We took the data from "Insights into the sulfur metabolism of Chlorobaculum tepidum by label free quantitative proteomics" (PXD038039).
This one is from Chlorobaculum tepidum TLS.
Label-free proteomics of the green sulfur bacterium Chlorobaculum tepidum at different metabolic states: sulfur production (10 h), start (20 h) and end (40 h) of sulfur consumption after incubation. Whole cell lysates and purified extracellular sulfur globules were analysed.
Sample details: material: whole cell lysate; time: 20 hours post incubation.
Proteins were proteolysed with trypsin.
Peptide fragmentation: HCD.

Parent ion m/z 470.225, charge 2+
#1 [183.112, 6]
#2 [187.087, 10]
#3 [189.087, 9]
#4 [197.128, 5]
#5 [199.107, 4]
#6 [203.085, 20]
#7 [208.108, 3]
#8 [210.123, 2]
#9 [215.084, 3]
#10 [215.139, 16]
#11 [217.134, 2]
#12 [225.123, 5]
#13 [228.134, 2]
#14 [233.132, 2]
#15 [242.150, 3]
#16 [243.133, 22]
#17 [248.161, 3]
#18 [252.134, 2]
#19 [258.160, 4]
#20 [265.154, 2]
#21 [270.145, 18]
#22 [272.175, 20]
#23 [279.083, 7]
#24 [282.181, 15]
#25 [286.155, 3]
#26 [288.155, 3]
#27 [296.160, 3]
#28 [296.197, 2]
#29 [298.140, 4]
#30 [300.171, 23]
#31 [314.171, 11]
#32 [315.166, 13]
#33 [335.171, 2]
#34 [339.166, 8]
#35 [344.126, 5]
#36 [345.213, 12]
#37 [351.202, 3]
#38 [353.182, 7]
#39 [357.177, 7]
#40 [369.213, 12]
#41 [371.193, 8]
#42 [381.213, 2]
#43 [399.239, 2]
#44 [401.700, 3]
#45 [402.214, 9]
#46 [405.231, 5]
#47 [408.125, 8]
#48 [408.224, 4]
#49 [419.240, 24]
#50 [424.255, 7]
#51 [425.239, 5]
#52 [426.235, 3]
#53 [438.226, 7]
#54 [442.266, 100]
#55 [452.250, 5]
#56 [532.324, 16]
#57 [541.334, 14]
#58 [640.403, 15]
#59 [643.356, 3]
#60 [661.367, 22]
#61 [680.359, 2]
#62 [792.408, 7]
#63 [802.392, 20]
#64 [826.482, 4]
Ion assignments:
215.084 b_2-CH4SO
279.083 b_2
344.126 b_3-CH4SO
402.214 y_3-NH3
408.125 b_3
419.240 y_3
438.226 precursor-CH4SO^2
532.324 y_4
643.356 y_5-H2O
661.367 y_5
792.408 y_6
Proposed peptides:
  M(ox)MEIPFR - 0.95
Modifications: oxidation on M1
Molecular formula: C41H66N10O11S2
Calculated monoisotopic mass: 938.4354 Da
Intensity explained: 18%
Protein: Aminotransferase, class V (CT0070, Q8KG98)
Protein positions: 358-364
Organism: Chlorobaculum tepidum
Observed mass: 938.435 Da
Order not shown by the fragments: P5-R7
Looks chimeric with: LWVVPPTK (2+, m/z 470.29): y_2 248.161, b_2 300.171, y_3 345.213, b_3 399.239, y_4 442.266, y_5 541.334, y_6 640.403, y_7 826.482